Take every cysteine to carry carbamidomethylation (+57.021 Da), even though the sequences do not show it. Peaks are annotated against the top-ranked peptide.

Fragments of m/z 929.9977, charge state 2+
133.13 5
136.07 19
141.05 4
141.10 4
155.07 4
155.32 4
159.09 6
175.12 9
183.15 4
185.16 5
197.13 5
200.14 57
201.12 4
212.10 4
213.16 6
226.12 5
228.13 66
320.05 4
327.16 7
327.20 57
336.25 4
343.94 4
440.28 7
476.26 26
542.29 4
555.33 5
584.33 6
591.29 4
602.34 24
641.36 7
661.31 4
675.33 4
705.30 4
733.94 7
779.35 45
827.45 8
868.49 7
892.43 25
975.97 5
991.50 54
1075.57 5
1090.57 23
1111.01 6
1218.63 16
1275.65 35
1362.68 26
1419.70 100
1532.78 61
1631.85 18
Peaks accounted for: 1419.70 = y14; 228.13 = b2; 1532.78 = y15; 327.20 = b3; 200.14 = a2; 991.50 = y9; 779.35 = y7; 1275.65 = y12; 476.26 = y4; 1362.68 = y13; 892.43 = y8; 1090.57 = y10; 1631.85 = y16; 1218.63 = y11; 175.12 = y1; 440.28 = b4; 868.49 = b9; 641.36 = b7; 213.16 = int IV; 185.16 = int IV-CO; 591.29 = y5; 705.30 = y6-NH3
Sequence: NIVLGSGQVVLGMDMGLR
Certainty: almost certain, 99%
Not ruled out: none in contention
PTMs: none
Chemical formula: C79H139N23O24S2
Intensity explained: 80%
Backbone bonds with an ion: 13 of 17
From protein: Peptidyl-prolyl cis-trans isomerase FKBP9 (FKBP9, O95302)
Protein positions: 417-434
Neutral mass: 1857.981 Da

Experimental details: Taxonomy: Homo sapiens. Experimental condition: strain: HCA2-hTert; material: primary fibroblasts; genotype: wild type; treatment: heavy SILAC labeling (13C6 Arg, 13C6 Lys); time: 4 days of labeling; medium: SILAC MEM with 15% dialyzed FBS; setting: confluent quiescent culture; fraction: 7. Fragmentation mode: HCD.